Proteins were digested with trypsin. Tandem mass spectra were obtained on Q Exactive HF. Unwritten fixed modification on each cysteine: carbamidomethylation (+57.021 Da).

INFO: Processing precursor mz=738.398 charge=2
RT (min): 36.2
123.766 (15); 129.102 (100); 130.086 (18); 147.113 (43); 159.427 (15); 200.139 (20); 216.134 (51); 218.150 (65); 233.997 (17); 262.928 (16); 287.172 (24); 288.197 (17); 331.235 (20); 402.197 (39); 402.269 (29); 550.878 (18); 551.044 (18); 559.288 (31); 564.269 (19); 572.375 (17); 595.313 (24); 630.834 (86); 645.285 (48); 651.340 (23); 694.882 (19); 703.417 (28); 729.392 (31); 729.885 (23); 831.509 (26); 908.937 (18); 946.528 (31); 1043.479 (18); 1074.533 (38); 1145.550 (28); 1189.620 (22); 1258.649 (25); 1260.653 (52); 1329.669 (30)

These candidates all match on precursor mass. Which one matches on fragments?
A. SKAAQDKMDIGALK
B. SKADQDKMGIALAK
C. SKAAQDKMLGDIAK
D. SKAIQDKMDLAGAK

B
Looking at matched b and y ions, we get 12 for A, 21 for B, 14 for C and 11 for D.

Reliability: 0.99
Annotated peaks:
  129.102 y1-H2O
  130.086 y1-NH3
  147.113 y1
  200.139 y2-H2O
  216.134 b2
  218.150 y2
  287.172 b3
  331.235 y3
  402.197 b4
  402.269 y4
  564.269 b11-H2O^2+
  572.375 y6
  595.313 y11^2+
  630.834 y12^2+
  645.285 b6
  694.882 y13^2+
  703.417 y7
  729.392 precursor-H2O^2+
  729.885 precursor-NH3^2+
  831.509 y8
  946.528 y9
  1074.533 b10
  1145.550 b11
  1189.620 y11
  1258.649 b12
  1260.653 y12
  1329.669 b13